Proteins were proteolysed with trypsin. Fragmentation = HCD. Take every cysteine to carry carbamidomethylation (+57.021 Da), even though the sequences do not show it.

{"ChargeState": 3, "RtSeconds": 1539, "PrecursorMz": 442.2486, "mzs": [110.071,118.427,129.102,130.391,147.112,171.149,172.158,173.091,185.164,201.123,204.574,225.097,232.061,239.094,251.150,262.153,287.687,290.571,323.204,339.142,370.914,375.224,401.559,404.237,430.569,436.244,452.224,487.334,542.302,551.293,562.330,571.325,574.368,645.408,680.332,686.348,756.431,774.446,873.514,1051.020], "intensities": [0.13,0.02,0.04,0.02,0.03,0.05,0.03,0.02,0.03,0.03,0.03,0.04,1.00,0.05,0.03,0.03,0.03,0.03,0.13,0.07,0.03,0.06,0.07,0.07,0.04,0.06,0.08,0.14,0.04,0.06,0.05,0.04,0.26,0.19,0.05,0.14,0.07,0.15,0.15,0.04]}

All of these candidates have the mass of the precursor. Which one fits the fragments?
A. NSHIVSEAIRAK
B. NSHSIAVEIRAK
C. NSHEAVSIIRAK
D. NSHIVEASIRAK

Best fit: D
How many b and y ions match? 8 for A, 4 for B, 4 for C and 13 for D.

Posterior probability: 99%
Peak assignments: 147.112 y1+, 487.334 y4+, 574.368 y5+, 287.687 y5++, 645.408 y6+, 323.204 y6++, 774.446 y7+, 873.514 y8+, 562.330 y10++, 375.224 y10+++, 404.237 y11+++, 339.142 b3+, 452.224 b4+, 551.293 b5+, 680.332 b6+, 129.102 y1-H2O+, 201.123 y2-NH3+, 756.431 y7-H2O+, 436.244 parent-H2O+++, 225.097 int SH, 251.150 int HI, 110.071 Imm-H